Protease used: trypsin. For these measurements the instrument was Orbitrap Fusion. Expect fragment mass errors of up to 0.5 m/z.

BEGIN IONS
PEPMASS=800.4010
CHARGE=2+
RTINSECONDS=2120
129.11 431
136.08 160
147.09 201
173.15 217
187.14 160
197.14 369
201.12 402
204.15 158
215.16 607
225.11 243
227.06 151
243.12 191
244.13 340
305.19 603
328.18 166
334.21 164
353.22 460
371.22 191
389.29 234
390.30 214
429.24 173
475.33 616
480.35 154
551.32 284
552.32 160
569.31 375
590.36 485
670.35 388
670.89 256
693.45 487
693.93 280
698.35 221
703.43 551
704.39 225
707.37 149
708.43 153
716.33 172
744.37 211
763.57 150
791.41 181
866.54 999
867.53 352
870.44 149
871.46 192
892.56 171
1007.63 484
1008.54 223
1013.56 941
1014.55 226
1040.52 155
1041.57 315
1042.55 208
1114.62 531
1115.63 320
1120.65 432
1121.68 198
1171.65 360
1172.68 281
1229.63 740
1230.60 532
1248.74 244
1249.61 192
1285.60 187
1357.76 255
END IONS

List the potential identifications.
ELQDTFYLDGISAK (0.99)

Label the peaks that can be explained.
  129.11 y(1)-H2O
  136.08 imm(Y)
  147.09 y(1)
  215.16 a(2)
  225.11 b(2)-H2O
  243.12 b(2)
  305.19 y(3)
  353.22 b(3)-H2O
  371.22 b(3)
  475.33 y(5)
  569.31 b(5)-H2O
  590.36 y(6)
  703.43 y(7)
  704.39 y(7) M+1
  716.33 b(6)-H2O
  791.41 prec-H2O++
  866.54 y(8)
  867.53 y(8) M+1
  1013.56 y(9)
  1014.55 y(9) M+1
  1114.62 y(10)
  1115.63 y(10) M+1
  1229.63 y(11)
  1230.60 y(11) M+1
  1357.76 y(12)

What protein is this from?
phenylalanine--tRNA ligase (Nmar_1489, A9A4T1), residues 254 to 267.

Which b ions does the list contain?
b2 and b3.

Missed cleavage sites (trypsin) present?
None.

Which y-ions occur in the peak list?
y1, y3, y5, y6, y7, y8, y9, y10, y11 and y12.